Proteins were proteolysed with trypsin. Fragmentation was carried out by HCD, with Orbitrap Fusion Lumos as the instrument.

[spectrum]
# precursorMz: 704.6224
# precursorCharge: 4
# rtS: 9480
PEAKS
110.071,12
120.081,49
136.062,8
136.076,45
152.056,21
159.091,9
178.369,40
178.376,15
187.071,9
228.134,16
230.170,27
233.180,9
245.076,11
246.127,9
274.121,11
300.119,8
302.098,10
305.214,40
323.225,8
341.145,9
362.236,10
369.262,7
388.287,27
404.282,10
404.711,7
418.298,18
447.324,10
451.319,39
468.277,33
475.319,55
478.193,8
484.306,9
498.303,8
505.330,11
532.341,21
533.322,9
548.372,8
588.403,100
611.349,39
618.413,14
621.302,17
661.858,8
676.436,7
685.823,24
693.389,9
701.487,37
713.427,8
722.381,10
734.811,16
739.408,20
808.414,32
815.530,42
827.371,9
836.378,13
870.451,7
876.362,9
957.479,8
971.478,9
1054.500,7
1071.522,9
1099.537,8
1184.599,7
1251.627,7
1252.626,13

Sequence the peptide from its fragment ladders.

Precursor record: m/z 704.6224 | charge 4+ | neutral mass 2814.460 Da.

y-ion series, C-terminus onward, starting at 19.018 (water plus a proton):
y1 451.319: +432.301 = K(+304.21)
y2 611.349: +160.030 = C(+57.02)
y3 739.408: +128.059 = Q
y4 870.451: +131.043 = M
y5 957.479: +87.028 = S
y6 1071.522: +114.043 = N
y7 1184.599: +113.077 = L/I
MH+ exceeds the last y ion by 1630.87, corresponding to a gap, left open

b ions, from the N-terminus, starting at a proton (1.007):
b1 362.236: +361.229 = G with the terminal +304.21
b2 475.319: +113.083 = L/I
b3 588.403: +113.084 = L/I
b4 701.487: +113.084 = L/I
b5 815.530: +114.043 = N

Joining the ladders at b 815.530 and y 1184.599: 816.35 = a gap, left open

Putting the steps together: [TMTpro]-GLLLN[gap 816.35]LNSMQC[Carbamidomethyl]K[TMTpro]. This is not a full sequence. Leu and Ile weigh the same, so both are written L.

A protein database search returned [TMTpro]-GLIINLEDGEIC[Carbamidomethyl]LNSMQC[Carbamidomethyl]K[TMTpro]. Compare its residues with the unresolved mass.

The gap of 816.35 is LEDGEIC[Carbamidomethyl], calculated 816.332.
The peptide's calculated mass is 2814.458 Da.

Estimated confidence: near certain, 99%
Identified fragments: internal-EDG 302.098 | cleaved tag 305.214 | b(1) 362.236 | a(2) 447.324 | y(1) 451.319 | b(2) 475.319 | b(3) 588.403 | y(2) 611.349 | b(4) 701.487 | y(3)-NH3 722.381 | y(3) 739.408 | b(5) 815.530 | y(4) 870.451 | y(5) 957.479 | y(6)-NH3 1054.500 | y(6) 1071.522 | y(7) 1184.599